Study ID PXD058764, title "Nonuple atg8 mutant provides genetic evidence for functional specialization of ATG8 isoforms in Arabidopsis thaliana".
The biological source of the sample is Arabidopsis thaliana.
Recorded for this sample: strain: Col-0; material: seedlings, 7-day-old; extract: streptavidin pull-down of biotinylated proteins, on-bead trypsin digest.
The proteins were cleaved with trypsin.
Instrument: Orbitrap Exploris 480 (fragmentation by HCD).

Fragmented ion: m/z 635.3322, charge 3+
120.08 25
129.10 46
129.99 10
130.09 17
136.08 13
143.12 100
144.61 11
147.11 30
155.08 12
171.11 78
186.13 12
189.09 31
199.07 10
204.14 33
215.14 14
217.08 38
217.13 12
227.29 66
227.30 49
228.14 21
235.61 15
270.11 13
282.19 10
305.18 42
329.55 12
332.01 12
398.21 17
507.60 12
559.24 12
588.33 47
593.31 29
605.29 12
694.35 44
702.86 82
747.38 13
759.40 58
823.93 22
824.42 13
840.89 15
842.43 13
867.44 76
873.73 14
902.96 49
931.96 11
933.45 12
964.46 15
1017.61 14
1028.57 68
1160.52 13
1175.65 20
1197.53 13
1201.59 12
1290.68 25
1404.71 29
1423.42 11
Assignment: VASEINDFPVREEITGK
How sure: secure, 99%
Calculated mass: 1902.9687 Da
Error: +3.2 ppm
Cleavages seen: 11 of 16
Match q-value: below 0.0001
Precursor neutral mass: 1902.975 Da
Residues whose order the peaks leave open: P9-I14
Assignments:
| m/z | ion |
|---|---|
| 120.08 | immonium F |
| 129.10 | y1-H2O |
| 130.09 | y1-NH3 |
| 143.12 | a2 |
| 147.11 | y1 |
| 171.11 | b2 |
| 186.13 | y2-H2O |
| 189.09 | int. SE-CO |
| 199.07 | int. SE-H2O |
| 204.14 | y2 |
| 215.14 | int. IT |
| 217.08 | int. SE |
| 228.14 | int. IN |
| 305.18 | y3 |
| 588.33 | y10++ |
| 694.35 | y12-NH3++ |
| 702.86 | y12++ |
| 759.40 | y13++ |
| 823.93 | y14++ |
| 842.43 | b15-NH3++ |
| 867.44 | y15++ |
| 902.96 | y16++ |
| 1028.57 | y9 |
| 1175.65 | y10 |
| 1290.68 | y11 |
| 1404.71 | y12 |